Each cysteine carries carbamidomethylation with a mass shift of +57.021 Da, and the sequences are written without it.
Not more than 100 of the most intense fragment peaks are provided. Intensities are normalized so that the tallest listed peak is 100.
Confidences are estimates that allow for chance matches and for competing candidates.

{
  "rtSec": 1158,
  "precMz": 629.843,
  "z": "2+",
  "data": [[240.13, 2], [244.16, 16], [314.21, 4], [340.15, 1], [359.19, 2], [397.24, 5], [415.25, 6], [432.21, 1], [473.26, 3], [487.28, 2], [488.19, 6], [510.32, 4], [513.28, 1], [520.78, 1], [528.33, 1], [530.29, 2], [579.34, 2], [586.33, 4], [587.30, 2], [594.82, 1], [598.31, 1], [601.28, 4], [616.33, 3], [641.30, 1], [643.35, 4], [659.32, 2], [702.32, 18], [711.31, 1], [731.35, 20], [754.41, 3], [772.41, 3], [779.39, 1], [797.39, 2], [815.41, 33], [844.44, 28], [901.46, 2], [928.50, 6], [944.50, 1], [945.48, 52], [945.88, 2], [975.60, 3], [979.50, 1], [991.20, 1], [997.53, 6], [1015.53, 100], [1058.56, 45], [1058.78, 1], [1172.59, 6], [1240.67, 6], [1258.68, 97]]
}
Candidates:
1. SLLTLDEKDPK | 99%
Modifications: none
Theoretical neutral mass: 1257.6816 Da
Explained intensity: 79%
Bond coverage: 9 of 10
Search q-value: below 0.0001
Protein match: 40S ribosomal protein S9 (PDIGIT_LOCUS9055, A0A9W4UJ58)
Species: Periconia digitata
Order not shown by the fragments: P10-K11
Fragment matches: 244.16 -> y2 | 314.21 -> b3 | 359.19 -> y3 | 397.24 -> b4-H2O | 415.25 -> b4 | 473.26 -> y8²⁺ | 487.28 -> y4 | 510.32 -> b5-H2O | 520.78 -> y9-H2O²⁺ | 528.33 -> b5 | 586.33 -> y10²⁺ | 598.31 -> y5-H2O | 616.33 -> y5 | 643.35 -> b6 | 731.35 -> y6 | 754.41 -> b7-H2O | 772.41 -> b7 | 844.44 -> y7 | 945.48 -> y8 | 997.53 -> b9-H2O | 1015.53 -> b9 | 1058.56 -> y9 | 1258.68 -> prec

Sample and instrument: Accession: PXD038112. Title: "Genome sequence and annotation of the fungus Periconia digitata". The sample was taken from Periconia digitata. Sample details: strain: Y3 (CNCM I-4278); material: mycelium. Enzyme: trypsin. The measurements were made on timsTOF Pro.